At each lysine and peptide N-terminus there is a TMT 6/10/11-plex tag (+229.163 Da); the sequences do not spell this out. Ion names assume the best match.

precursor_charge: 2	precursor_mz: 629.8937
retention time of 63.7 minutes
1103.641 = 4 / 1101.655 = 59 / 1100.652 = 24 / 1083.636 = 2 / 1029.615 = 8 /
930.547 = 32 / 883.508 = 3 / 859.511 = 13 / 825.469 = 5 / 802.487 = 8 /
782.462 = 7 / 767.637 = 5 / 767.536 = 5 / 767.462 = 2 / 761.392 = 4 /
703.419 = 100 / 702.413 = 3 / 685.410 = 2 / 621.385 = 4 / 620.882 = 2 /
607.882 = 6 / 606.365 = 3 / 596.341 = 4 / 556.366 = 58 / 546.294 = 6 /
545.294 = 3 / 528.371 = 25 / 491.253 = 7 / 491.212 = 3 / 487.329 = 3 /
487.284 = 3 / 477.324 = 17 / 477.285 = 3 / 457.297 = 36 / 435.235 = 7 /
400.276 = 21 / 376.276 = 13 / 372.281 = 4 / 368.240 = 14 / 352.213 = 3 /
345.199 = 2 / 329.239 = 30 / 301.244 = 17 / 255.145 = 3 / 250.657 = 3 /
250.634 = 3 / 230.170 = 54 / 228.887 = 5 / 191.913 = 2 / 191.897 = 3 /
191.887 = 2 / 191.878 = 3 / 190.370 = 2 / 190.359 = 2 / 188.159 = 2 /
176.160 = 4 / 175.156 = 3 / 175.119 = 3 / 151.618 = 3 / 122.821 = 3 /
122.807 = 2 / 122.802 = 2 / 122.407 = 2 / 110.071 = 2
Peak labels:
| m/z | ion |
|---|---|
| 703.419 | y4 |
| 556.366 | b4 |
| 230.170 | intact tag |
| 457.297 | b3 |
| 930.547 | y7 |
| 329.239 | b1 |
| 528.371 | a4 |
| 400.276 | b2 |
| 477.324 | y2 |
| 301.244 | a1 |
| 859.511 | y6 |
| 376.276 | y1 |
| 802.487 | y5 |
| 782.462 | b6 |
| 621.385 | p-NH3++ |
| 372.281 | a2 |
| 883.508 | b7 |
| 352.213 | y4++ |
| 606.365 | y3 |
| 685.410 | y4-H2O |
| 620.882 | p-H2O++ |
Likeliest peptide: VAGVPETK, 99%
Chemical formula: C51[13C]8H101N11[15N]2O16
Precursor mass error: +2.4 ppm
Bonds covered: 7 of 7
Source protein: Lipid II isoglutaminyl synthase (glutamine-hydrolyzing) subunit MurT (murT, A0AAX0K228)
Location: 395-402
Species: Lacticaseibacillus rhamnosus
Measured neutral mass: 1257.773 Da

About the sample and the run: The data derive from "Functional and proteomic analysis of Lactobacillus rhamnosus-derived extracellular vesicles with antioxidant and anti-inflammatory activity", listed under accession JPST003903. Taxon: Lacticaseibacillus rhamnosus. The study compares the proteomes of naturally secreted extracellular vesicles (EVs) and artificially generated cell-derived vesicles (CDVs) from a water kefir isolate of Lactobacillus rhamnosus. The vesicle types were also compared in antioxidant and anti-inflammatory cell assays. Six samples were TMT 6-plex labelled and pooled into one LC-MS/MS run. Conditions of this sample: strain: BS-Pro-8 (KCTC 15876BP); material: bacterial vesicles (extracellular vesicles and cell-derived vesicles, pooled); method: TMT 6-plex, nano-LC C18, Orbitrap Exploris 480; tmt channels: extracellular vesicles and cell-derived vesicles. Proteins were digested with trypsin. Fragmentation | HCD.